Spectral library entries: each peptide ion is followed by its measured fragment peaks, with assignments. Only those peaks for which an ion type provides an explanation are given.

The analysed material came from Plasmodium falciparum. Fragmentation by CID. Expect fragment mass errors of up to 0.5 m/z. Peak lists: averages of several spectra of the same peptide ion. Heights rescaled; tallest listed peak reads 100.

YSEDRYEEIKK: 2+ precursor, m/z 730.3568
275.3	8	y2
388.5	12	y3
483.5	10	y7^2
495.2	5	b4
517.3	9	y4
541.0	19	y8^2
605.4	6	y9^2
649.0	11	y10^2
657.6	17	b10^2
943.4	27	b7
944.4	11	b7 13C
965.6	14	y7
1072.5	72	b8
1073.5	50	b8 13C
1157.6	8	a9
1167.6	6	b9-18
1185.5	100	b9
1186.5	68	b9 13C
1313.6	51	b10
1314.6	34	b10 13C
Posterior probability: 0.99